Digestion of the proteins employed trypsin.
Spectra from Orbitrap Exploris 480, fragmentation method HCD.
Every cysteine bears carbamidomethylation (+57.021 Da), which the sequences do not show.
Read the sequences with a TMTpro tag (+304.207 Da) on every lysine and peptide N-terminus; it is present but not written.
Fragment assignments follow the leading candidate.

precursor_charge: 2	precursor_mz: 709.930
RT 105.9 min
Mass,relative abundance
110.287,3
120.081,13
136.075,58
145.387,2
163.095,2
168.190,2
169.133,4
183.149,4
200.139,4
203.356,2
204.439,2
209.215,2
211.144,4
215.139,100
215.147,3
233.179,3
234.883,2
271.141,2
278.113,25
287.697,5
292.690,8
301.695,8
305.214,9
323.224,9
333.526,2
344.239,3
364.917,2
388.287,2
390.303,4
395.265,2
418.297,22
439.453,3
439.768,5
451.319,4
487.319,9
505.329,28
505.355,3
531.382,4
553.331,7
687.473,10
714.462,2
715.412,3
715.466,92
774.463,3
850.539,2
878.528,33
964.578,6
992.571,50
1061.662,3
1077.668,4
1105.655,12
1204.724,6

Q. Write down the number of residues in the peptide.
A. Its length is 10 residues.

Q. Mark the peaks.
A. 215.139 y2, 715.466 b4, 136.075 imm Y, 992.571 b6, 878.528 b5, 505.329 b2, 278.113 internal-YN, 418.297 b1, 1105.655 b7, 687.473 a4, 487.319 b2-H2O, 305.214 cleaved tag, 1204.724 b8, 964.578 a6, 211.144 internal-PI, 390.303 a1, 183.149 internal-PI-CO, 850.539 a5

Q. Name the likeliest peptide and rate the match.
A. LSPIYNLVPV (confidence 0.99)

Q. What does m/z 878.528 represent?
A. The signal at m/z 878.528 corresponds to b5, namely the first 5 residues (LSPIY), charge 1+.

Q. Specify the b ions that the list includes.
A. b1, b2, b4, b5, b6, b7 and b8.

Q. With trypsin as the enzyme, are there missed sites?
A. Missed cleavages: none.

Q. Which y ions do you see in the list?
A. y2.